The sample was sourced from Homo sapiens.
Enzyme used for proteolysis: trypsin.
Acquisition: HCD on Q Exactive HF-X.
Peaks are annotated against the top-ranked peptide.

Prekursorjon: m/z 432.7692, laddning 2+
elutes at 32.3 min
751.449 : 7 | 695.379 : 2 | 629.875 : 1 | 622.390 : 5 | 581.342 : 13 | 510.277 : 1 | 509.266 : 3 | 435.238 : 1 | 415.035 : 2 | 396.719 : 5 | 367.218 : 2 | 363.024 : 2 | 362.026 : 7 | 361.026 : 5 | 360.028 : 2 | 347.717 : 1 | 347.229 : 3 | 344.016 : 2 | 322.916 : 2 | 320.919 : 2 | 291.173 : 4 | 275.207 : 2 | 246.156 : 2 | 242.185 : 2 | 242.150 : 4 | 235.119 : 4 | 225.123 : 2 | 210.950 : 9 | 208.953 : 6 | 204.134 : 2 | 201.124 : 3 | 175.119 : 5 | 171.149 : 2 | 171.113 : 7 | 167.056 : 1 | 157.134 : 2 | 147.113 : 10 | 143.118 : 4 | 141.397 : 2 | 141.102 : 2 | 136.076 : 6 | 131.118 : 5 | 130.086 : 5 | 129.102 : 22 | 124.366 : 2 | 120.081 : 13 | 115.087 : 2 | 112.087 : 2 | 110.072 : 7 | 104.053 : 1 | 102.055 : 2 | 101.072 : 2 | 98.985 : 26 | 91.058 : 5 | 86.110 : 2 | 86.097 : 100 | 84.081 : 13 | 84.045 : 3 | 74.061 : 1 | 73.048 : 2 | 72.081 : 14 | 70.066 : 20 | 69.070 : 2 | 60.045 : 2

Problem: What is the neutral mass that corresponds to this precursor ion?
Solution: By the relation M = (m/z − 1.00728) × 2, M is 863.524 Da.

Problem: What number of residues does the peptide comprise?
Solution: The peptide is 8 residues long.

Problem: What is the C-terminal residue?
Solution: Lysine, K.

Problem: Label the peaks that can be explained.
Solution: 147.11 [y1+], 347.23 [y3+], 581.34 [y5+], 291.17 [y5++], 347.72 [y6++], 751.45 [y7+], 171.11 [b2+], 129.10 [y1-H2O+], 130.09 [y1-NH3+], 242.19 [y2-H2O+], 367.22 [y7-H2O++], 143.12 [a2+], 201.12 [int. SI], 235.12 [int. PH], 435.24 [int. LPHS], 60.05 [imm S], 70.07 [imm P], 84.08 [imm K-NH3], 86.10 [imm L/I], 110.07 [imm H]

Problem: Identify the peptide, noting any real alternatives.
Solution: IGLPHSIK
How sure: 0.99